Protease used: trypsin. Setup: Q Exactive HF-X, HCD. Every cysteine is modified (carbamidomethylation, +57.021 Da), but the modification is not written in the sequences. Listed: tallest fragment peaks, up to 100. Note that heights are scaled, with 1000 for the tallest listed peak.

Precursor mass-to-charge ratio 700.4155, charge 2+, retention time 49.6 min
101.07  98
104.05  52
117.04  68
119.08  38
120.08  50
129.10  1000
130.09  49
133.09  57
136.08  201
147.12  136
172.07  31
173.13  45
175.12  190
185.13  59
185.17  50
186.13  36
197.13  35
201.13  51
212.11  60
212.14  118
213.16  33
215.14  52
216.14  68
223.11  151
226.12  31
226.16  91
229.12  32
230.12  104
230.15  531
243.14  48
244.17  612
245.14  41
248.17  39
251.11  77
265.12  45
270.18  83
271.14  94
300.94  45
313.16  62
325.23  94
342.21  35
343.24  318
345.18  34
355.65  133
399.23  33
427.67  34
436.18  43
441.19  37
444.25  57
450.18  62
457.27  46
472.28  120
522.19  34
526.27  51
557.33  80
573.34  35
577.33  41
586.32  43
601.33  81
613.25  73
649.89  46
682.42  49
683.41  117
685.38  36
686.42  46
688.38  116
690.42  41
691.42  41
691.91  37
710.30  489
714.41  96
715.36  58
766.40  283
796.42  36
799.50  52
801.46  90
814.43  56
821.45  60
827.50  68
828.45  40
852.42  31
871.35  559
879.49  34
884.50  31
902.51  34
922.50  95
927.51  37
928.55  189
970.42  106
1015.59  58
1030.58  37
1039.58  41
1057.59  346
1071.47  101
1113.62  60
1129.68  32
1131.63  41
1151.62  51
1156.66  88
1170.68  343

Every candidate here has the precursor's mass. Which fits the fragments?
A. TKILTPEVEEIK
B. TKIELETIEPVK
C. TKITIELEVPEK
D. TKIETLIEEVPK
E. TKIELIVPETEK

The peptide is TKIETLIEEVPK (D).

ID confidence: almost certain, 99%
Peak labels: 129.10 (y1-H2O), 130.09 (y1-NH3), 147.12 (y1), 212.14 (b2-H2O), 226.16 (y2-H2O), 230.15 (b2), 244.17 (y2), 325.23 (b3-H2O), 343.24 (b3), 457.27 (internal-IETL), 472.28 (b4), 573.34 (b5), 577.33 (y10-NH3^2+), 601.33 (y5), 649.89 (y11^2+), 686.42 (b6), 714.41 (y6), 799.50 (b7), 827.50 (y7), 928.55 (b8), 1039.58 (b9-H2O), 1057.59 (b9), 1156.66 (b10), 1170.68 (y10)